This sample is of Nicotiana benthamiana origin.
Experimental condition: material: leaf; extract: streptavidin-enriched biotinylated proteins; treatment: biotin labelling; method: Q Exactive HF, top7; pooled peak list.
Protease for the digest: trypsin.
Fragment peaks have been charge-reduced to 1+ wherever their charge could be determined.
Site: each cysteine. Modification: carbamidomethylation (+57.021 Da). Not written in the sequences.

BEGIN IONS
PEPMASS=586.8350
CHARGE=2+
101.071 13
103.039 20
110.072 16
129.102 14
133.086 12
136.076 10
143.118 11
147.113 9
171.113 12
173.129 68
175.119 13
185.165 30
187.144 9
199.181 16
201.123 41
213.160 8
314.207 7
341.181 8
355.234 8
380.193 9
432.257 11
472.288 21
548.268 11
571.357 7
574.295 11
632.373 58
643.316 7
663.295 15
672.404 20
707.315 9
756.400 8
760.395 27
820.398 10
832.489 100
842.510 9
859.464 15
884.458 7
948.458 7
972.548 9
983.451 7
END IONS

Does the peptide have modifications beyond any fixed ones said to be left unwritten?
None to report.

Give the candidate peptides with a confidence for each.
TVIVSVSPQSR
How sure: secure, 99%

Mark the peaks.
ion	m/z
immonium Q	101.07
a(2)	173.13
y(1)	175.12
b(2)	201.12
b(3)	314.21
y(5)	574.30
y(7)	760.40
y(8)	859.46
y(9)	972.55

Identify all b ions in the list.
b2 and b3.

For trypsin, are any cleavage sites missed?
Missed sites: 0.

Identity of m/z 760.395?
The annotation at m/z 760.395 is y(7), which stands for the last 7 residues (SVSPQSR), charge 1+.

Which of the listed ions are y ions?
y1, y5, y7, y8 and y9.